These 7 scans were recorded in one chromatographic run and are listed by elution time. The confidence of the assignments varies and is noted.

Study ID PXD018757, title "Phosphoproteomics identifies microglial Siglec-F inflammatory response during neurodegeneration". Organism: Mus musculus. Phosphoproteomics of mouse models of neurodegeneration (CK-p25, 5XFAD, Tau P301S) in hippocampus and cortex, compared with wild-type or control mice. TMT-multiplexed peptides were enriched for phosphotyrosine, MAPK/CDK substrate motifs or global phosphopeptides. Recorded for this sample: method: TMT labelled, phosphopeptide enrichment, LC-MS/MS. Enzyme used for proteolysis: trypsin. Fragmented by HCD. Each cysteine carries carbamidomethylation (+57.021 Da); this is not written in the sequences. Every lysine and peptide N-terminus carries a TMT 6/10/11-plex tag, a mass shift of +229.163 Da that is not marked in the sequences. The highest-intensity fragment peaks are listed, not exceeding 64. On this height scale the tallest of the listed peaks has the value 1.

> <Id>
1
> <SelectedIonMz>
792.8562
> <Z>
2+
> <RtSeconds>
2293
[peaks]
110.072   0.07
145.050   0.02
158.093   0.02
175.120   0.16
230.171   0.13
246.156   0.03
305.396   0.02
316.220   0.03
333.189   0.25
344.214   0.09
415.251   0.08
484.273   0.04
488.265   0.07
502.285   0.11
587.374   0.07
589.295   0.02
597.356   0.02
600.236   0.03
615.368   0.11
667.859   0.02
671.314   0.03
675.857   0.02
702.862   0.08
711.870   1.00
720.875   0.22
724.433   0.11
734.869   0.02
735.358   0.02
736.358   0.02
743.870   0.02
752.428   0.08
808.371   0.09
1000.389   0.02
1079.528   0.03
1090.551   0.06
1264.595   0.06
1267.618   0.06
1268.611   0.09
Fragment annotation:
| m/z | ion |
|---|---|
| 175.120 | y1 +R |
| 246.156 | y2 +A |
| 333.189 | y3 +S |
| 344.214 | b1 +N |
| 415.251 | b2 +A |
| 502.285 | b3 +S |
| 615.368 | b4 +I |
| 752.428 | b5 +H |
| 158.093 | y1-NH3 |
| 484.273 | b3-H2O |
| 597.356 | b4-H2O |
| 316.220 | a1 |
| 587.374 | a4 |
| 724.433 | a5 |
| 743.870 | prec-H3PO4++ |
| 110.072 | immonium H |
| 230.171 | intact tag |
Peptide: NASIHAS[+79.9663]M[+15.9949]DSAR
Match confidence: almost certain
Other contenders: -

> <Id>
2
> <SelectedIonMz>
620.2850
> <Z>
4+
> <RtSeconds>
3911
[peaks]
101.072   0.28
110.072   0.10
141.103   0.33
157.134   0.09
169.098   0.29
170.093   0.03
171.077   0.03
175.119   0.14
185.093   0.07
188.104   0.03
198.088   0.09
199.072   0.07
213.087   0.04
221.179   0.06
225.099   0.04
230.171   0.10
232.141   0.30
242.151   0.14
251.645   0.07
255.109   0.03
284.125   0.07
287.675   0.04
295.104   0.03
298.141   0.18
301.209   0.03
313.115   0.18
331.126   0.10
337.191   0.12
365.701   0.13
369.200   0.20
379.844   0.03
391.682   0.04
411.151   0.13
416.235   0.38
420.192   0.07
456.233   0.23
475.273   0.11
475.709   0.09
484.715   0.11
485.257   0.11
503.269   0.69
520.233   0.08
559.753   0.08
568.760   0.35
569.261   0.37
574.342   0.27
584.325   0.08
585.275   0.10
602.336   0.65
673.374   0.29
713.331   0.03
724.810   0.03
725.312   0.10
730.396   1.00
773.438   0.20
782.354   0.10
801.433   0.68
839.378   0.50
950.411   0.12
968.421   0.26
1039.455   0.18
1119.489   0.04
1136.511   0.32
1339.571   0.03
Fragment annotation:
| m/z | ion |
|---|---|
| 175.119 | y1 +R |
| 232.141 | y2 +G |
| 369.200 | y3 +H |
| 456.233 | y4 +S |
| 585.275 | y5 +E |
| 713.331 | y6 +Q |
| 301.209 | b1 +A |
| 416.235 | b2 +D |
| 503.269 | b3 +S |
| 602.336 | b4 +V |
| 673.374 | b5 +A |
| 730.396 | b6 +G |
| 801.433 | b7 +A |
| 782.354 | y7-H3PO4 |
| 391.682 | y7-H3PO4++ |
| 839.378 | y8-H3PO4 |
| 420.192 | y8-H3PO4++ |
| 968.421 | y9-H3PO4 |
| 484.715 | y9-H3PO4++ |
| 1039.455 | y10-H3PO4 |
| 520.233 | y10-H3PO4++ |
| 1136.511 | y11-H3PO4 |
| 568.760 | y11-H3PO4++ |
| 485.257 | b3-H2O |
| 584.325 | b4-H2O |
| 475.273 | a3 |
| 574.342 | a4 |
| 773.438 | a7 |
| 141.103 | int(PA-CO) |
| 169.098 | int(PA) |
| 185.093 | int(DP-CO) |
| 213.087 | int(DP) |
| 225.099 | int(SH) |
| 242.151 | int(IQ) |
| 284.125 | int(DPA) |
| 298.141 | int(PAE) |
| 313.115 | int(QSD-H2O) |
| 331.126 | int(QSD) |
| 101.072 | immonium Q |
| 110.072 | immonium H |
| 230.171 | intact tag |
| 569.261 | y11-H3PO4++ isotope |
Peptide: ADSVAGAIQSDPAEGS[+79.9663]QESHGR
Match confidence: almost certain
Other contenders: -

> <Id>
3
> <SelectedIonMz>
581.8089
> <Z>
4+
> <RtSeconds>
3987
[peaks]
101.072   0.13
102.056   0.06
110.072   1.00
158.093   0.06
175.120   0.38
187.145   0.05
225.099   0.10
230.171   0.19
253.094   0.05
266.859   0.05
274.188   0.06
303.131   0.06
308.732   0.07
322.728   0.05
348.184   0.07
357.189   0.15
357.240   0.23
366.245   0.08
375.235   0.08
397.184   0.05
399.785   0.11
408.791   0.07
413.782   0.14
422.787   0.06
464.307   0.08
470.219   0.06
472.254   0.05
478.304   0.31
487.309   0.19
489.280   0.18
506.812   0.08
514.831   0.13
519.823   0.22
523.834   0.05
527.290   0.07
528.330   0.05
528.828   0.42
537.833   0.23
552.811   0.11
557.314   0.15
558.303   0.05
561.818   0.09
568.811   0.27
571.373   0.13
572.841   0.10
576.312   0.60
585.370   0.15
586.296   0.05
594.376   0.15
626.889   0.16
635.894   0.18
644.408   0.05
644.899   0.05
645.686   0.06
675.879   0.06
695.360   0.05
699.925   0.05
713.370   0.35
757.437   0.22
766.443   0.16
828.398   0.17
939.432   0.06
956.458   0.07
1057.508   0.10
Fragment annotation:
| m/z | ion |
|---|---|
| 175.120 | y1 +R |
| 274.188 | y2 +V |
| 375.235 | y3 +T |
| 489.280 | y4 +N |
| 576.312 | y5 +S |
| 713.370 | y6 +H |
| 357.189 | y6++ |
| 828.398 | y7 +D |
| 956.458 | y8 +Q |
| 1057.508 | y9 +T |
| 322.728 | b2++ +GK |
| 527.290 | b5++ +S[+79.9663]LE |
| 158.093 | y1-NH3 |
| 472.254 | y4-NH3 |
| 558.303 | y5-H2O |
| 695.360 | y6-H2O |
| 348.184 | y6-H2O++ |
| 939.432 | y8-NH3 |
| 470.219 | y8-NH3++ |
| 357.240 | b3-H3PO4++ |
| 413.782 | b4-H3PO4++ |
| 478.304 | b5-H3PO4++ |
| 528.828 | b6-H3PO4++ |
| 568.811 | b6-H2O++ |
| 585.370 | b7-H3PO4++ |
| 635.894 | b8-H3PO4++ |
| 675.879 | b8-H2O++ |
| 699.925 | b9-H3PO4++ |
| 757.437 | b10-H3PO4++ |
| 557.314 | prec-H3PO4++++ |
| 225.099 | int(HS) |
| 253.094 | int(DH) |
| 303.131 | int(SNT) |
| 101.072 | immonium Q |
| 102.056 | immonium E |
| 110.072 | immonium H |
| 230.171 | intact tag |
Peptide: GKS[+79.9663]LETLTQDHSNTVR
Match confidence: more likely than not
Other contenders: GKSLET[+79.9663]LTQDHSNTVR - less likely
The doubt is over which residue is modified.

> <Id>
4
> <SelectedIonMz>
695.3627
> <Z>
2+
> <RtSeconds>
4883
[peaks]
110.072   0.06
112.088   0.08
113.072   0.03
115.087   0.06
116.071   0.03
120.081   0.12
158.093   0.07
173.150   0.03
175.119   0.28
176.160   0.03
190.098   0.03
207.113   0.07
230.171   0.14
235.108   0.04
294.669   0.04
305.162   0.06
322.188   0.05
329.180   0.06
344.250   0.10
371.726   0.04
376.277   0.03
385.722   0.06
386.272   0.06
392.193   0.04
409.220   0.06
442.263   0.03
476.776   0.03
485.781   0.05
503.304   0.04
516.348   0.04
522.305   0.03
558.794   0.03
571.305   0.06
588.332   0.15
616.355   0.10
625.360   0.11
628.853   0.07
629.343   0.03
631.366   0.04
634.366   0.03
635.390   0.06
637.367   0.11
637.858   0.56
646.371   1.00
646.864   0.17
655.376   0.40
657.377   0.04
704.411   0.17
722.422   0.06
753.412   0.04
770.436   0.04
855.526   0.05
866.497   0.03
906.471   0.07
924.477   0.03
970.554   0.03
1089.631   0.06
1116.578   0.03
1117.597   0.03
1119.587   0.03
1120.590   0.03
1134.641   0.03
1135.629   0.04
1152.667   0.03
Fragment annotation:
| m/z | ion |
|---|---|
| 175.119 | y1 +R |
| 322.188 | y2 +F |
| 409.220 | y3 +S |
| 522.305 | y4 +L |
| 635.390 | y5 +L |
| 386.272 | b1 +R |
| 588.332 | b3 +SD |
| 158.093 | y1-NH3 |
| 305.162 | y2-NH3 |
| 392.193 | y3-NH3 |
| 704.411 | y6-H3PO4 |
| 906.471 | y8-H3PO4 |
| 571.305 | b3-NH3 |
| 329.180 | b4-H3PO4++ |
| 770.436 | b5-H3PO4 |
| 385.722 | b5-H3PO4++ |
| 442.263 | b6-H3PO4++ |
| 970.554 | b7-H3PO4 |
| 485.781 | b7-H3PO4++ |
| 646.371 | prec-H3PO4++ |
| 207.113 | int(SF-CO) |
| 235.108 | int(SF) |
| 112.088 | immonium R-NH3 |
| 120.081 | immonium F |
| 230.171 | intact tag |
Peptide: RSDS[+79.9663]LLSFR
Match confidence: almost certain
Other contenders: -

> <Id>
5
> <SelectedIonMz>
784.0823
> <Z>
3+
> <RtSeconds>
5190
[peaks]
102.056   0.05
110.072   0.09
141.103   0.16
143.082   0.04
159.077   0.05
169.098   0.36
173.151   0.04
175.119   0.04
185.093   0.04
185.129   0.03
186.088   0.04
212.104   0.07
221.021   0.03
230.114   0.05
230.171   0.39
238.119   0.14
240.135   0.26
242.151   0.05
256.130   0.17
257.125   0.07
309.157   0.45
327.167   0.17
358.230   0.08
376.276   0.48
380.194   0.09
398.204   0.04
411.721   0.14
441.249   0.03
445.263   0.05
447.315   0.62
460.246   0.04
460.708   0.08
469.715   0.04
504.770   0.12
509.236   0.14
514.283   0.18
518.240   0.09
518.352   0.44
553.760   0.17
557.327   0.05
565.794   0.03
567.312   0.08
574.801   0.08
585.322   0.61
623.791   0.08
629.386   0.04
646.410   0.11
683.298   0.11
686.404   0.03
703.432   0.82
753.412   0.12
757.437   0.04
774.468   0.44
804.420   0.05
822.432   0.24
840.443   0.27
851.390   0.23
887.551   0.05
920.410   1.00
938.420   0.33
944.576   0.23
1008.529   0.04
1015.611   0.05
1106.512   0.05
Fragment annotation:
| m/z | ion |
|---|---|
| 376.276 | y1 +K |
| 447.315 | y2 +A |
| 518.352 | y3 +A |
| 646.410 | y4 +Q |
| 703.432 | y5 +G |
| 774.468 | y6 +A |
| 887.551 | y7 +L |
| 944.576 | y8 +G |
| 1015.611 | y9 +A |
| 358.230 | b1 +Q |
| 445.263 | b2 +S |
| 683.298 | b4 +S[+79.9663]A |
| 851.390 | b6 +PA |
| 938.420 | b7 +S |
| 1106.512 | b9 +PA |
| 629.386 | y4-NH3 |
| 686.404 | y5-NH3 |
| 757.437 | y6-NH3 |
| 514.283 | b3-H3PO4 |
| 585.322 | b4-H3PO4 |
| 753.412 | b6-H3PO4 |
| 840.443 | b7-H3PO4 |
| 920.410 | b7-H2O |
| 1008.529 | b9-H3PO4 |
| 141.103 | int(AP-CO) |
| 143.082 | int(AA) |
| 159.077 | int(AS) |
| 169.098 | int(AP) |
| 185.093 | int(SP) |
| 185.129 | int(LA) |
| 186.088 | int(GQ) |
| 212.104 | int(AAS-H2O) |
| 230.114 | int(AAS) |
| 238.119 | int(PAS-H2O) |
| 240.135 | int(APA) |
| 242.151 | int(AGL) |
| 256.130 | int(PAS) |
| 257.125 | int(AGQ) |
| 327.167 | int(APAS) |
| 398.204 | int(PAASA) |
| 230.171 | intact tag |
Peptide: QSS[+79.9663]APASPAASAAGLAGQAAK
Match confidence: highly likely
Other contenders: -

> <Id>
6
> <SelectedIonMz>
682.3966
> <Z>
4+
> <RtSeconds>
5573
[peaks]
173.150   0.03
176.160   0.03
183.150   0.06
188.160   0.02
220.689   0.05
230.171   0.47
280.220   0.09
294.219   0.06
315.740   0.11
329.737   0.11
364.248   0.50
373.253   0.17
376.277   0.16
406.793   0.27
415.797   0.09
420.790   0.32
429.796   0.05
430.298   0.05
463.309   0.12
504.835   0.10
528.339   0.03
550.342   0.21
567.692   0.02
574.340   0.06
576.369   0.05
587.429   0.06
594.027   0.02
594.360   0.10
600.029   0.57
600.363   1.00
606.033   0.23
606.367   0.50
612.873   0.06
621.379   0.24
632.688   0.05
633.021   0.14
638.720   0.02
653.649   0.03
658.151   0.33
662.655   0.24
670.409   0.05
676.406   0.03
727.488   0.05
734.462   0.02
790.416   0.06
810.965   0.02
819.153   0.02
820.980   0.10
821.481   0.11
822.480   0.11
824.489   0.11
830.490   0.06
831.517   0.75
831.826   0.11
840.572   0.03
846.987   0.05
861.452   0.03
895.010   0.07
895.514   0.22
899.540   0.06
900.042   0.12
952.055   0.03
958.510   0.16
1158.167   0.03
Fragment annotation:
| m/z | ion |
|---|---|
| 376.277 | y1 +K |
| 463.309 | y2 +S |
| 550.342 | y3 +S |
| 621.379 | y4 +A |
| 734.462 | y5 +L |
| 831.517 | y6 +P |
| 810.965 | y11++ |
| 895.010 | y13++ +PA |
| 587.429 | b1 +K |
| 294.219 | b1++ |
| 329.737 | b2++ +A |
| 632.688 | b11+++ |
| 727.488 | b3-H3PO4 |
| 364.248 | b3-H3PO4++ |
| 840.572 | b4-H3PO4 |
| 420.790 | b4-H3PO4++ |
| 504.835 | b6-H3PO4++ |
| 612.873 | b8-H3PO4++ |
| 899.540 | b11-H3PO4++ |
| 574.340 | int(SEK) |
| 230.171 | intact tag |
| 900.042 | b11-H3PO4++ isotope |
Peptide: KAS[+79.9663]LPASEKTDPLASSK
Match confidence: almost certain
Other contenders: -

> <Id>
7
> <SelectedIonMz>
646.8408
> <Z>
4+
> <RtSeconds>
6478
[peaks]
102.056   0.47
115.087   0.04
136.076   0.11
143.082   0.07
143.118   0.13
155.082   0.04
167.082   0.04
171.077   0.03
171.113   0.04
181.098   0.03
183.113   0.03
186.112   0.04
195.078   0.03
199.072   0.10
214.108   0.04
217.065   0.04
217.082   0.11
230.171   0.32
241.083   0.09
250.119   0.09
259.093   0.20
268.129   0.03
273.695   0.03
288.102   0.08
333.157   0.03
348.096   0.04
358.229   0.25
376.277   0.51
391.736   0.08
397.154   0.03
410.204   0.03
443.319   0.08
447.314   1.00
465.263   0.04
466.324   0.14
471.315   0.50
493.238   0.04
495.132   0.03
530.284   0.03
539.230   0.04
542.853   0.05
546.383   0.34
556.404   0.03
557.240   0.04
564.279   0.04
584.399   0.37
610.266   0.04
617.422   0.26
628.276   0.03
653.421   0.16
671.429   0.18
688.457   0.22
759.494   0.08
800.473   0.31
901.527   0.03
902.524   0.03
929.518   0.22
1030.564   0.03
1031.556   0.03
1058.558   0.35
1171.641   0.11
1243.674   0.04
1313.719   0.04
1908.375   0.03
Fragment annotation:
| m/z | ion |
|---|---|
| 376.277 | y1 +K |
| 447.314 | y2 +A |
| 546.383 | y3 +V |
| 273.695 | y3++ |
| 617.422 | y4 +A |
| 688.457 | y5 +A |
| 759.494 | y6 +A |
| 358.229 | b2 +GA |
| 471.315 | b3 +I |
| 584.399 | b4 +L |
| 671.429 | b5 +S |
| 800.473 | b6 +E |
| 929.518 | b7 +E |
| 1058.558 | b8 +E |
| 1171.641 | b9 +L |
| 1313.719 | b11 +AA |
| 653.421 | b5-H2O |
| 443.319 | a3 |
| 556.404 | a4 |
| 901.527 | a7 |
| 1030.564 | a8 |
| 115.087 | int(AA-CO) |
| 143.082 | int(AA) |
| 143.118 | int(AV-CO) |
| 171.113 | int(AV) |
| 199.072 | int(SE-H2O) |
| 217.082 | int(SE) |
| 241.083 | int(EE-H2O) |
| 259.093 | int(EE) |
| 102.056 | immonium E |
| 230.171 | intact tag |
| 902.524 | a7 isotope |
Peptide: GAILSEEELAAM[+15.9949]S[+79.9663]PTAAAVAK
Match confidence: highly likely
Other contenders: GAILSEEELAAM[+15.9949]SPT[+79.9663]AAAVAK - less likely
The doubt is over which residue is modified.